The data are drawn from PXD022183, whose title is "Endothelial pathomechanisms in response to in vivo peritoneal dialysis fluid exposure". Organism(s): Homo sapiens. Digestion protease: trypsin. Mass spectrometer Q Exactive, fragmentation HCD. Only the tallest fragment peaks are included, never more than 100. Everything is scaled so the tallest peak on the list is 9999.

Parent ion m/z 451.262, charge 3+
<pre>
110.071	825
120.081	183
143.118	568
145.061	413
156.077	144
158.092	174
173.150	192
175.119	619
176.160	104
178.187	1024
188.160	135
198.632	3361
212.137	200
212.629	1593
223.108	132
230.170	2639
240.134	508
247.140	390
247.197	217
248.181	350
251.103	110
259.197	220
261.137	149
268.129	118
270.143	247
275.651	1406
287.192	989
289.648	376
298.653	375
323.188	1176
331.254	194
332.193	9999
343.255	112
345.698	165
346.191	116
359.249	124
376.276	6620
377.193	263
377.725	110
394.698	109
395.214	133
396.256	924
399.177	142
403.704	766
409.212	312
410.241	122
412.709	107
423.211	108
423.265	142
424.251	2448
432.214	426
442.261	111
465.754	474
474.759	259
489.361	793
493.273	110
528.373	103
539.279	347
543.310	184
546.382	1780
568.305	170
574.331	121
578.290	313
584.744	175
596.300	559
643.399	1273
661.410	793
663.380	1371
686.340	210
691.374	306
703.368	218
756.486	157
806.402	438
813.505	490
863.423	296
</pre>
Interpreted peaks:
m/z 376.276: y1
m/z 230.170: tag ion
m/z 424.251: b2
m/z 546.382: y3
m/z 212.629: b2^2+
m/z 663.380: a5
m/z 643.399: y4-18
m/z 287.192: b1
m/z 396.256: a2
m/z 110.071: Imm-H
m/z 489.361: y2
m/z 661.410: y4
m/z 403.704: b6^2+
m/z 813.505: y6-18
m/z 806.402: b6
m/z 432.214: b7^2+
m/z 289.648: b4^2+
m/z 578.290: b4
m/z 691.374: b5
m/z 863.423: b7
m/z 259.197: a1
m/z 756.486: y5-18
m/z 261.137: b3^2+
m/z 359.249: y1-17
m/z 268.129: internal N(-17.03)GL
m/z 346.191: b5^2+
m/z 493.273: a3
m/z 394.698: b6-18^2+
m/z 423.211: b7-18^2+
m/z 528.373: y3-18
First choice: (+229.16)-GHN(-17.03)GLDGLK(+229.16)
Assignment confidence: 75%
Precursor neutral mass: 1350.764 Da